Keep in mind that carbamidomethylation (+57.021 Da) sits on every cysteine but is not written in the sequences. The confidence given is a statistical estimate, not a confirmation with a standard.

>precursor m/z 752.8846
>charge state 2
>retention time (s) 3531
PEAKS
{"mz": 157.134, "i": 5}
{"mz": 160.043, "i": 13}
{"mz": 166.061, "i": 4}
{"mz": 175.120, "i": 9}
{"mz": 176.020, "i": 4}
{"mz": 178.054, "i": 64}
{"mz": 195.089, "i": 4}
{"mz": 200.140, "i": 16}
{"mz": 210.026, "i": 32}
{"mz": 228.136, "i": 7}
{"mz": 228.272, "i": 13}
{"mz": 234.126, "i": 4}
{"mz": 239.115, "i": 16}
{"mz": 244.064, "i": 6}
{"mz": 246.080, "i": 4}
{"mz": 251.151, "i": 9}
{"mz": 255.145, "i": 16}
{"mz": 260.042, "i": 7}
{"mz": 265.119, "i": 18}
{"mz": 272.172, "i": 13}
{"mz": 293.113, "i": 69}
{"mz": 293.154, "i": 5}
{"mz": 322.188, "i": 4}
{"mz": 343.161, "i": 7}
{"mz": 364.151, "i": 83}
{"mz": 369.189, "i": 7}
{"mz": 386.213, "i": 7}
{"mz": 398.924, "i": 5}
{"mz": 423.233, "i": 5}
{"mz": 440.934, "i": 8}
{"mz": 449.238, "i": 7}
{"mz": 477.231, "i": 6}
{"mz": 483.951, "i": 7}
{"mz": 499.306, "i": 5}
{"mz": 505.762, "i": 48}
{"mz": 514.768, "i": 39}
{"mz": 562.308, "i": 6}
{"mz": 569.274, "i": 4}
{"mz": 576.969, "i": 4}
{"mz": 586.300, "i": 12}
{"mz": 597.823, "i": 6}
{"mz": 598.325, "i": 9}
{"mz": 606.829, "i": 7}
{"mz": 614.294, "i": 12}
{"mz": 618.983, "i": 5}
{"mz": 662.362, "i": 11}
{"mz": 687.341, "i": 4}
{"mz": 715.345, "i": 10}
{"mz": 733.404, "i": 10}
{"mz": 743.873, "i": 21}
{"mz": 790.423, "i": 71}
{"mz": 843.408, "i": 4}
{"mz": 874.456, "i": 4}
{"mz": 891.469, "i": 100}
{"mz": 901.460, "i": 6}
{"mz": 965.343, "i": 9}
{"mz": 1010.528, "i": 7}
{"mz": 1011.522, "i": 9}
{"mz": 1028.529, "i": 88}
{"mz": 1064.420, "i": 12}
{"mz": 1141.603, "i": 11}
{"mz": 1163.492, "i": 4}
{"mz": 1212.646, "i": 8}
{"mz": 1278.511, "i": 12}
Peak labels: {"y1": 175.120, "int IN-CO": 200.140, "int IN": 228.136, "int HT": 239.115, "int IH": 251.151, "y2-NH3": 255.145, "a2": 265.119, "y2": 272.172, "b2": 293.113, "int AIH": 322.188, "b3": 364.151, "y3-NH3": 369.189, "y3": 386.213, "int AIHT": 423.233, "a4": 449.238, "b4": 477.231, "y4": 499.306, "y9-H2O++": 505.762, "y9++": 514.768, "y10-H2O++": 562.308, "a5": 586.300, "y11-H2O++": 597.823, "y11-NH3++": 598.325, "y11++": 606.829, "b5": 614.294, "y5": 662.362, "b6": 715.345, "y6": 733.404, "parent-H2O++": 743.873, "y7": 790.423, "b8": 843.408, "y8-NH3": 874.456, "y8": 891.469, "y9-H2O": 1010.528, "y9": 1028.529, "y10": 1141.603, "y11": 1212.646}
Best candidate: YEAIHTGAYINPR - firm
Modified residues: none
Molecular formula: C68H101N19O20
Theoretical neutral mass: 1503.7470 Da
Precursor mass error: +5.1 ppm
Cleavages seen: 11 of 12
Neutral mass: 1503.755 Da
Order taken from the database: Y1-E2

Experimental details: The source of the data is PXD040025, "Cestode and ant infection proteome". The sample under study is from Temnothorax nylanderi. The enzyme used for digestion was trypsin. Spectra were recorded on Q Exactive HF using HCD fragmentation.